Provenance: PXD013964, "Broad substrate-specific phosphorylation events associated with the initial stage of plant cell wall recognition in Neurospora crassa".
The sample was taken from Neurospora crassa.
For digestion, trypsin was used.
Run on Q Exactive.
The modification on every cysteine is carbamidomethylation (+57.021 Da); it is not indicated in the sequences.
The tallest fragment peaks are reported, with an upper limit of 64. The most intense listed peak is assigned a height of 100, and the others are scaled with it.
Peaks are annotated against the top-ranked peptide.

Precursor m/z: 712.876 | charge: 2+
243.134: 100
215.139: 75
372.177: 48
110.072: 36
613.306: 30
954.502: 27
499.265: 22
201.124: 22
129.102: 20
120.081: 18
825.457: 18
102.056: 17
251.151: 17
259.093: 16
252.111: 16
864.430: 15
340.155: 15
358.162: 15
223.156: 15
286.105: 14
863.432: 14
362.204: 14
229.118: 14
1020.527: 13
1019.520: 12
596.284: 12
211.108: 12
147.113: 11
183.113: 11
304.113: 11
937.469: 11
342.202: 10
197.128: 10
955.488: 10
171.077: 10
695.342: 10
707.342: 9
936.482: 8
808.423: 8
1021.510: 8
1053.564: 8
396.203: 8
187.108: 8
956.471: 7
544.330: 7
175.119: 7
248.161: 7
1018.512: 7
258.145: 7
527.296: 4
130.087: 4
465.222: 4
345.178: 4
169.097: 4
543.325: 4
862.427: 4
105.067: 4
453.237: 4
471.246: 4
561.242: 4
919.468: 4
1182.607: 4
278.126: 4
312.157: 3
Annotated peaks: 102.056 [immonium E] | 110.072 [immonium H] | 129.102 [y1-H2O] | 130.087 [y1-NH3] | 147.113 [y1] | 201.124 [internal EV-CO] | 211.108 [internal EV-H2O] | 215.139 [a2] | 229.118 [internal EV] | 243.134 [b2] | 248.161 [y2] | 252.111 [internal NH] | 259.093 [internal EE] | 342.202 [internal VEL] | 345.178 [y3-NH3] | 358.162 [internal EEV] | 362.204 [y3] | 372.177 [b3] | 453.237 [b4-H2O] | 465.222 [internal VNHN] | 471.246 [b4] | 499.265 [y4] | 596.284 [y5-NH3] | 613.306 [y5] | 695.342 [y6-NH3] | 825.457 [y7] | 937.469 [y8-NH3] | 954.502 [y8] | 1053.564 [y9] | 1182.607 [y10]
Peptide candidates:
- LEEVELVNHNTK (99%)
Formula: C61H101N17O22
Calculated monoisotopic mass: 1423.7307 Da
Protein: NADH-cytochrome b5 reductase 2 (mcr-1, Q7SFY2)
Protein positions: 99-110
Measured neutral mass: 1423.737 Da